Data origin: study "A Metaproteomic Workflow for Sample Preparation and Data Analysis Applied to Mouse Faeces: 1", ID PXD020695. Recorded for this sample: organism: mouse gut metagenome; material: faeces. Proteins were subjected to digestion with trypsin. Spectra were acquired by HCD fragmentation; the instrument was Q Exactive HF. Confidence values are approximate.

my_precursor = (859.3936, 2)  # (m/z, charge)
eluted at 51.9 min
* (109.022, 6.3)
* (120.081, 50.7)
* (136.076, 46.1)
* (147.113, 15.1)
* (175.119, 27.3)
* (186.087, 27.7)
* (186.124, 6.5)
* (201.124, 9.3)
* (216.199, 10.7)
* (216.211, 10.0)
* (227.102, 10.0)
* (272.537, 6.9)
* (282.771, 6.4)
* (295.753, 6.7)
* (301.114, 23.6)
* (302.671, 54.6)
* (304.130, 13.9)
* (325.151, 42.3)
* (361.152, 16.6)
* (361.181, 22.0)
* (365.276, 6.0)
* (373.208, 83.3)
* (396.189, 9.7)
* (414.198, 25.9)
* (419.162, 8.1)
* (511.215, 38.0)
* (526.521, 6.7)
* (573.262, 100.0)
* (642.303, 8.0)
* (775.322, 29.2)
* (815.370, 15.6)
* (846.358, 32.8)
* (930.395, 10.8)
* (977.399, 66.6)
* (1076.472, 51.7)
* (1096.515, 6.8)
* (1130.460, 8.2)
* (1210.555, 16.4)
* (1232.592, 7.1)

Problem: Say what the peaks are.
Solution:
y5 573.262
y9 977.399
y10 1076.472
b3-H2O 325.151
b5-H2O 511.215
y8 846.358
y7 775.322
NA internal 186.087
y1 175.119
b4 414.198
NAD internal 301.114
y3 361.181
b4-H2O 396.189
a2 201.124
b6 642.303

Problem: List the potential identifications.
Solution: EVNADIVMASDPDADR (0.99)